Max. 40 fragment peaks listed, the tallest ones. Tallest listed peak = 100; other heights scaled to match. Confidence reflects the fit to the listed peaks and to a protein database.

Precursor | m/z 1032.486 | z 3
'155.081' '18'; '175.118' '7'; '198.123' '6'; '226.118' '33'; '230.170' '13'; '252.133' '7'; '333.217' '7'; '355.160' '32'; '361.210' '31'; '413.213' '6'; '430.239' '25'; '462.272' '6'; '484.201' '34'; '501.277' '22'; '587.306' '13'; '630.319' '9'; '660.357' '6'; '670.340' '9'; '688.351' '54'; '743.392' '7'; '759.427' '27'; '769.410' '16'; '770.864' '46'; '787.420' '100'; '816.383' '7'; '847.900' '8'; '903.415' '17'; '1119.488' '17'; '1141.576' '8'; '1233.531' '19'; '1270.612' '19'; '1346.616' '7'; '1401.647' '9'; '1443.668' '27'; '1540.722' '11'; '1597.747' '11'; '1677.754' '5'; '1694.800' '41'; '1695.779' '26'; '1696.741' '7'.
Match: (+229.16)-MPETVPQEEMPGPPLNSESGEEAPTGR, probability 99%
PTMs: a TMT 6/10/11-plex tag on the N-terminus
Monoisotopic mass: 3094.4426 Da
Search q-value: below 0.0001
Source protein: DNA-directed RNA polymerase I subunit RPA34 (POLR1G, O15446)
Taxon: Homo sapiens
Interpreted peaks: 787.420 = b5; 688.351 = b4; 770.864 = y15^2+; 1694.800 = y17; 484.201 = internal-PQEE; 226.118 = internal-PQ; 355.160 = internal-PQE; 361.210 = b1; 1443.668 = y14; 759.427 = a5; 430.239 = y4; 501.277 = y5; 1233.531 = y12; 1270.612 = b9; 155.081 = internal-PG; 903.415 = y9; 1119.488 = y11; 769.410 = b5-H2O; 230.170 = intact tag; 587.306 = b3; 1540.722 = y15; 1597.747 = y16; 670.340 = b4-H2O; 1401.647 = b10; 630.319 = y6; 847.900 = y17^2+; 1141.576 = b8; 816.383 = y8; 1346.616 = y13; 333.217 = a1; 252.133 = internal-PGP; 175.118 = y1; 413.213 = y4-NH3; 660.357 = a4; 198.123 = internal-PQ-CO; 462.272 = internal-PGPPL; 1677.754 = y17-NH3

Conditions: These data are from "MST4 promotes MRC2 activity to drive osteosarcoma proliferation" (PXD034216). Species: Homo sapiens. The sample: strain: SaOS-2; material: osteosarcoma cells; tmt mix: MST4 overexpression and empty vector control, three replicates each. Protein cleavage by trypsin. The mass spectrometer used was Orbitrap Fusion, with HCD as the fragmentation method.